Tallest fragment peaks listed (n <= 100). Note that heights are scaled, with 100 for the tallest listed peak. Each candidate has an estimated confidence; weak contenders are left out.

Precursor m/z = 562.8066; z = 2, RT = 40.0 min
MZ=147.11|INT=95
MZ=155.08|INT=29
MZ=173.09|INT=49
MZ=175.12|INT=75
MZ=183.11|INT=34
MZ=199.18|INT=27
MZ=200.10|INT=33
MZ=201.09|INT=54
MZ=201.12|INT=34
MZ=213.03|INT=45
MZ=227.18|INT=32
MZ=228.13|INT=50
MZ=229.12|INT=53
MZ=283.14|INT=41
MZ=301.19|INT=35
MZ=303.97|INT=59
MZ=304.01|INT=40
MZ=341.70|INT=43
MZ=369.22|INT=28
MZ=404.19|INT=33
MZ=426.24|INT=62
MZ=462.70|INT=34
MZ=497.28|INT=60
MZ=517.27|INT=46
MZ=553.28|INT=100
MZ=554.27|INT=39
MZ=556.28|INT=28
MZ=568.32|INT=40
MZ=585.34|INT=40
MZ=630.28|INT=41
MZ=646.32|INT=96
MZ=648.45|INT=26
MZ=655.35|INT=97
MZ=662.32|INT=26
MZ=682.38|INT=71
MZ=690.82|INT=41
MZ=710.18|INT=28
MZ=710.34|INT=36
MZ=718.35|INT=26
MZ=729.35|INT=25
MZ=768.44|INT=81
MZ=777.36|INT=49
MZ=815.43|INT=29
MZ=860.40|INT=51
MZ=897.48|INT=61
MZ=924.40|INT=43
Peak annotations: y7+ 655.35; y8+ 768.44; y1+ 175.12; y4+ 426.24; y9+ 897.48; y5+ 497.28; b3+ 228.13; y6+ 568.32; internal AAG 200.10; y3+ 369.22
Leading candidate: GAVELSAAGPPR
P(correct): 0.99
Close rivals: none
Modifications: none | Observed mass: 1123.599 Da | Order taken from the database: G1-V3
Another precursor seems to contribute: AEM(ox)MELNDR [z=2] - b2+ 201.09; y3+ 404.19; y4+ 517.27; y5+ 646.32; y6+ 777.36; y7+ 924.40

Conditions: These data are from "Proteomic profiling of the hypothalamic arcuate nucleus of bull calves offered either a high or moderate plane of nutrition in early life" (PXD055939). Species of origin: Bos taurus. The sample: material: hypothalamic arcuate nucleus. Proteolysis: trypsin. MS2 spectra: HCD, acquired on Q Exactive HF.